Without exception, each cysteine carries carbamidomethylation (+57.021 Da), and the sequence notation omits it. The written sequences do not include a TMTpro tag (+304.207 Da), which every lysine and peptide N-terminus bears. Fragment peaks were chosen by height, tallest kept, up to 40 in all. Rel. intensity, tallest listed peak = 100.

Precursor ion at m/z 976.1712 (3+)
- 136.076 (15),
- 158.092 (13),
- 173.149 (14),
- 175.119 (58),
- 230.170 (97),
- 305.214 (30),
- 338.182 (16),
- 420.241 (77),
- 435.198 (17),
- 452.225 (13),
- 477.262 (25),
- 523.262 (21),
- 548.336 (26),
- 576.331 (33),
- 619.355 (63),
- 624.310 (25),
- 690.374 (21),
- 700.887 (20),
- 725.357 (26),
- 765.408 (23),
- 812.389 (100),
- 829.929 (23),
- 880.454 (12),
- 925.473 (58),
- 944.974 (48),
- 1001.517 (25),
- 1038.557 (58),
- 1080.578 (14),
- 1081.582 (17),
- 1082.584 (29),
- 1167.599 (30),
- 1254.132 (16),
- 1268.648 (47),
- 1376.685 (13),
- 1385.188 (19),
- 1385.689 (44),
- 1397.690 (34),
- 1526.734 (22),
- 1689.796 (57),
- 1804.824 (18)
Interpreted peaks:
  175.119 y1 +R
  338.182 y2 +Y
  452.225 y3 +N
  523.262 y4 +A
  624.310 y5 +T
  725.357 y6 +T
  812.389 y7 +S
  925.473 y8 +I
  1038.557 y9 +L
  1167.599 y10 +E
  1268.648 y11 +T
  1397.690 y12 +E
  1526.734 y13 +E
  1689.796 y14 +Y
  1804.824 y15 +D
  1254.132 y19++
  420.241 b1 +D
  477.262 b2 +G
  576.331 b3 +V
  690.374 b4 +N
  619.355 b6++ +KD
  700.887 b7++ +Y
  765.408 b8++ +E
  829.929 b9++ +E
  880.454 b10++ +T
  944.974 b11++ +E
  1001.517 b12++ +L
  1376.685 b19++
  158.092 y1-NH3
  435.198 y3-NH3
  548.336 a3
  136.076 immonium Y
  305.214 whole tag
Putative peptide: DGVNKDYEETELISTTANYR 99%
Theoretical neutral mass: 2925.4853 Da
Precursor error: +2.2 ppm
Bonds covered: 19 of 19
Protein: Protein Red (IK, Q13123)

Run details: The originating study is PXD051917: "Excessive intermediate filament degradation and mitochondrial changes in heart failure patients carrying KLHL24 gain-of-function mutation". Biological source: Homo sapiens. The digest was prepared with trypsin. Run on Orbitrap Exploris 480, fragmented with HCD.